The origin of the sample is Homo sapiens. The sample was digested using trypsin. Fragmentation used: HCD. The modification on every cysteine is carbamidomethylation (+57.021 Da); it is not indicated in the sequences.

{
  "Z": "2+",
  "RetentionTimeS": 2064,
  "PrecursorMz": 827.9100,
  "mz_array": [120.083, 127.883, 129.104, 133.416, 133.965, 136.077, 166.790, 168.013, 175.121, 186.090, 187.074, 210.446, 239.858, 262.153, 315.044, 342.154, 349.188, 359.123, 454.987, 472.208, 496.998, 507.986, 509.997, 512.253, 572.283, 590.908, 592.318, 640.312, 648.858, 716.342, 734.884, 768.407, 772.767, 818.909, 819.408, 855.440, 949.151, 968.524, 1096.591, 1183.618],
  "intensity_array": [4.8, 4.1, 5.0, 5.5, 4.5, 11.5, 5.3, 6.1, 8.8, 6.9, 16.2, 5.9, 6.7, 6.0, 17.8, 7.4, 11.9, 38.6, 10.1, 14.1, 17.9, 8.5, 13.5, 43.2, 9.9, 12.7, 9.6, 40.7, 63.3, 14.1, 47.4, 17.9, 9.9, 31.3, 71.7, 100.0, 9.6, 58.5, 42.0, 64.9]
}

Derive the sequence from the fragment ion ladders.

The precursor's neutral mass is 1653.805 Da, given m/z 827.9100 and charge 2+.

y series, C-terminal end first, starting from the mass of water plus a proton (19.018):
y1 175.121: +156.103 = R
y2 262.153: +87.032 = S
y3 349.188: +87.035 = S
y4 512.253: +163.065 = Y
y5 640.312: +128.059 = Q
y6 768.407: +128.095 = K
y7 855.440: +87.033 = S
y8 968.524: +113.084 = L/I
y9 1096.591: +128.067 = Q
y10 1183.618: +87.027 = S
Last y ion to whole peptide (MH+): 471.19 = a gap of unknown composition

b fragments, read from the N-terminus, starting with one proton (1.007):
b ion 187.074: +186.067 = a gap that may be W, or A + D, or E + G (this step gives no order)
b ion 359.123: +172.049 = a gap that may be D + G (this step gives no order)
b ion 472.208: +113.085 = L/I

That gives {186.067}{172.049}LSQLSKQYSSR; these steps do not settle the rest. I and L are not distinguished.

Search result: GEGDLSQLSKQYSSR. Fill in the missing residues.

186.067 = GE (calculated 186.064)
172.049 = GD (calculated 172.048)
Its calculated mass is 1653.796 Da, and the precursor gives 1653.805.

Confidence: near certain, 99%
Annotated peaks: y7 at 855.440 | prec-NH3^2 at 819.408 | y10 at 1183.618 | y11^2 at 648.858 | y8 at 968.524 | y13^2 at 734.884 | y4 at 512.253 | y9 at 1096.591 | y5 at 640.312 | b4 at 359.123 | prec-H2O^2 at 818.909 | y6 at 768.407 | b2 at 187.074 | b5 at 472.208 | y3 at 349.188 | imm Y at 136.077 | y10^2 at 592.318 | y1 at 175.121 | y2 at 262.153